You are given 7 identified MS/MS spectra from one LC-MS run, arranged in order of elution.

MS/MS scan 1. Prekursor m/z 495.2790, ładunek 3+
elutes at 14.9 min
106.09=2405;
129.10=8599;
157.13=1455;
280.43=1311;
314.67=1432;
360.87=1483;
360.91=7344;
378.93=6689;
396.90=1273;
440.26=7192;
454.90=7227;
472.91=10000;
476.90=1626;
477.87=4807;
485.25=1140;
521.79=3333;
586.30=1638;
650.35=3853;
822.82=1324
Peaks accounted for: y4 = 440.26; y10(2+) = 521.79; y11(2+) = 586.30; y12(2+) = 650.35; a2 = 157.13
Match: ALKETSGQTKPPAR (90%)
Protein: DNA topoisomerase 3 (topB, A0ABM5M4I6)
Measured neutral mass: 1482.815 Da

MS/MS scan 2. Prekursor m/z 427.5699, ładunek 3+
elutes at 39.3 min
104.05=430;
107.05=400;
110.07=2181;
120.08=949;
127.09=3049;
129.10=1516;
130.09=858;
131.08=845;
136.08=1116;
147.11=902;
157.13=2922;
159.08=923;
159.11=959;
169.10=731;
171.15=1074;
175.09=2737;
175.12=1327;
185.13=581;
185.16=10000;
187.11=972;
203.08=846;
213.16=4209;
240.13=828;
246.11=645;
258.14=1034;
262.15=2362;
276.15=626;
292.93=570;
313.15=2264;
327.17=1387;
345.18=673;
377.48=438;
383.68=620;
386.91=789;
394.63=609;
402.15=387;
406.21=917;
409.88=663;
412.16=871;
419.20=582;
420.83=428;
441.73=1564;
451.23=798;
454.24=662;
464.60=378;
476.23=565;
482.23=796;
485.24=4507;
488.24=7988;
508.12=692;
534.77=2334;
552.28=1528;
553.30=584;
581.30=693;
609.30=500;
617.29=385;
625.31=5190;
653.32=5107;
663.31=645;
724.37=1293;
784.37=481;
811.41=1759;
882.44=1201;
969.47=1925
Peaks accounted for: y1 = 175.12; y2 = 262.15; y4 = 488.24; y5 = 625.31; y5(2+) = 313.15; y6 = 724.37; y7 = 811.41; y7(2+) = 406.21; y8 = 882.44; y8(2+) = 441.73; y9 = 969.47; y9(2+) = 485.24; y10(2+) = 534.77; b2 = 213.16; y9-H2O(2+) = 476.23; a2 = 185.16; int SA-CO = 131.08; int SA = 159.08; int VS-CO = 159.11; int VS-H2O = 169.10; int VS = 187.11; int VSA-H2O = 240.13; int SAS = 246.11; int VSA = 258.14; int VSAS = 345.18; immonium H = 110.07
Match: IVVSASVHPESR (99%)
Protein: Probable glycine dehydrogenase (decarboxylating) subunit 1 (gcvPA, A0ABN3ZAU8)
Measured neutral mass: 1279.688 Da

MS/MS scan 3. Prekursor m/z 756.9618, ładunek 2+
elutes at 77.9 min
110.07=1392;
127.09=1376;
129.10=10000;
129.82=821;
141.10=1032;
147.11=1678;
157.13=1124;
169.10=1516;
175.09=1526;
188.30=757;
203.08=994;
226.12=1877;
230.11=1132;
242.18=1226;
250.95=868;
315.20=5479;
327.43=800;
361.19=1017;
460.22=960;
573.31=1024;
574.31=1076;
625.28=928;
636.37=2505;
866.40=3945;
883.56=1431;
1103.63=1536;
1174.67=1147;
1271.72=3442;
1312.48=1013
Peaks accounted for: y1 = 147.11; y3 = 315.20; y9 = 883.56; y11 = 1103.63; y12 = 1174.67; y13 = 1271.72; y13(2+) = 636.37; b2 = 242.18; y1-H2O = 129.10; int PAG = 226.12
Match: LKPAGYALTIAVPAK (90%)
Protein: Spore cortex lytic enzyme (BATR1942_00375, A0ABN3Z4V8)
Measured neutral mass: 1511.909 Da

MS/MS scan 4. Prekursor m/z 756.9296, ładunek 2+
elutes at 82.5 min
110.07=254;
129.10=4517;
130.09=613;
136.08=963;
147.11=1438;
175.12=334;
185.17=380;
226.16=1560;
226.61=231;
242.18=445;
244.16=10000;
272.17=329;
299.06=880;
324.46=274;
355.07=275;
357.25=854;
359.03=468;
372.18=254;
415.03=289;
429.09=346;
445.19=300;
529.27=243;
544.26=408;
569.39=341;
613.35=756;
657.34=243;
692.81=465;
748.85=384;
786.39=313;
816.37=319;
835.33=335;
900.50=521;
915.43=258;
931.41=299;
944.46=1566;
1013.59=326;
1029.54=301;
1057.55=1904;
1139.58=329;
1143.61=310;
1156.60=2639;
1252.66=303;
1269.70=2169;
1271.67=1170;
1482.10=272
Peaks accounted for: y1 = 147.11; y2 = 244.16; y3 = 357.25; y5 = 569.39; y8 = 900.50; y9 = 1013.59; y11 = 1271.67; b2 = 242.18; b5 = 613.35; b8 = 944.46; b9 = 1057.55; b9(2+) = 529.27; b10 = 1156.60; b11 = 1269.70; y1-H2O = 129.10; y1-NH3 = 130.09; y2-H2O = 226.16; b10-NH3 = 1139.58; b11-NH3 = 1252.66; a9 = 1029.54
Match: KLEEISEDIVIPK (99%)
Protein: Hydrolase (BATR1942_17785, A0ABM5M2R7)
Measured neutral mass: 1511.845 Da

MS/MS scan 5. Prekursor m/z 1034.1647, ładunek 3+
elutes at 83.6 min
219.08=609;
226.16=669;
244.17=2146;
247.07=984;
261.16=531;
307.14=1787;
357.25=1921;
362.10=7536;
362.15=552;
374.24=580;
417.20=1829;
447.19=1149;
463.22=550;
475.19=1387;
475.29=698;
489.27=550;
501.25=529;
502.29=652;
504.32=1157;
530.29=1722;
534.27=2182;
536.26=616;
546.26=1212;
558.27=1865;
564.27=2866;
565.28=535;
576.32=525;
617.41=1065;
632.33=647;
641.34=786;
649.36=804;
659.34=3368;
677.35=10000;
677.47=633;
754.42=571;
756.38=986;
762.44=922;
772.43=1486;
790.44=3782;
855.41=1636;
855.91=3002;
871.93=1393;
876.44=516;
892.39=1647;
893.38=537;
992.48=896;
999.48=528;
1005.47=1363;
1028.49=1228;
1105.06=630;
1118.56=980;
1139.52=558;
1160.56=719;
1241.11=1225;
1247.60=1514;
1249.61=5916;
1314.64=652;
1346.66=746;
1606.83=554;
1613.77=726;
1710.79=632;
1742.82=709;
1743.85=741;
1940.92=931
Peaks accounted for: y2 = 307.14; y5 = 534.27; y8 = 892.39; y9 = 1005.47; y10 = 1118.56; y11 = 1247.60; y12 = 1346.66; y16 = 1742.82; y16(2+) = 871.93; y18 = 1940.92; y24(2+) = 1249.61; b2 = 247.07; b3 = 362.10; b4 = 475.19; b11 = 1160.56; b21(2+) = 1105.06; y24-NH3(2+) = 1241.11; a2 = 219.08; a4 = 447.19; parent-NH3(3+) = 1028.49; int PGSMGK = 558.27
Match: DMDIKPGSMGKPTPGNQVEIINEDGGIC(+57.02)K (90%)
Protein: Acyl-coenzyme A synthetase (BATR1942_12515, A0ABM5LZX6)
Measured neutral mass: 3099.472 Da

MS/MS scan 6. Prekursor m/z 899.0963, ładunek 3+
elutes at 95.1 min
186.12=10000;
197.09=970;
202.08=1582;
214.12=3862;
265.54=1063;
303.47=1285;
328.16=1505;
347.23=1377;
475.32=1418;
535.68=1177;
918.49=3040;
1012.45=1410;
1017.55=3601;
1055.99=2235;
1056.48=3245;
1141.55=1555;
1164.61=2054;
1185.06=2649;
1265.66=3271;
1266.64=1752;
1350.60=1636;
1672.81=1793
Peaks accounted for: y3 = 347.23; y4 = 475.32; y8 = 918.49; y9 = 1017.55; y10 = 1164.61; y11 = 1265.66; y14 = 1672.81; y18(2+) = 1055.99; b2 = 214.12; b3 = 328.16; b2-NH3 = 197.09; a2 = 186.12; int NS = 202.08
Match: NVNSGLSSTYDEYTFVADQEKLSK (90%)
Protein: Transporter involved in surfactin self-resistance (BATR1942_00890, A0ABM5LTE9)
Measured neutral mass: 2694.267 Da

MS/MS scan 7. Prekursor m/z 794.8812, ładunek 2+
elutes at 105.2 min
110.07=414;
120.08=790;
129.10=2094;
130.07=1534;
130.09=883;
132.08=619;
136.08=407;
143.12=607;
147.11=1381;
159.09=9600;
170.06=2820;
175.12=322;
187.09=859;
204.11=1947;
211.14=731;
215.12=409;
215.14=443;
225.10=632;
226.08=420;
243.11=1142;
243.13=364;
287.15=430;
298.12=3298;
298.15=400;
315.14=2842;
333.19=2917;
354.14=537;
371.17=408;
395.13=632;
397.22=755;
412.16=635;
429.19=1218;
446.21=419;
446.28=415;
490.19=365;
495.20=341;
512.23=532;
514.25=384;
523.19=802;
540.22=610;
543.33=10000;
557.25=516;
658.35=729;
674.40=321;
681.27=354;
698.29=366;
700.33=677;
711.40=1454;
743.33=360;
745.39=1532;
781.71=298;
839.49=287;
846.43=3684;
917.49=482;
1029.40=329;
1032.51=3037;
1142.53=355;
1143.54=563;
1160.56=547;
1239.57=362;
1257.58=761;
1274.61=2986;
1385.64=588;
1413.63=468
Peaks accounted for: y1 = 147.11; y2 = 333.19; y3 = 446.28; y4 = 543.33; y5 = 658.35; y6 = 745.39; y7 = 846.43; y8 = 1032.51; y10 = 1274.61; b2 = 315.14; b3 = 429.19; b4 = 557.25; b5 = 743.33; y1-H2O = 129.10; y1-NH3 = 130.09; y9-NH3 = 1143.54; y10-NH3 = 1257.58; y11-NH3 = 1385.64; b2-NH3 = 298.12; b3-NH3 = 412.16; b4-NH3 = 540.22; b8-NH3 = 1029.40; a2 = 287.15; int PL = 211.14; int QN = 243.11; int QNQ = 371.17; int PLW = 397.22; int WTSD = 490.19; immonium W = 159.09
Match: WQNQWTSDPLWK (99%)
Protein: Iron(III) dicitrate transporter binding lipoprotein (BATR1942_01785, A0ABN3Z772)
Measured neutral mass: 1587.748 Da

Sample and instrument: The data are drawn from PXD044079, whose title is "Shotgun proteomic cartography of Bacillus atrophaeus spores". Organism: Bacillus atrophaeus ATCC 9372. Digestion protease: trypsin. Instrument for these spectra: Q Exactive HF.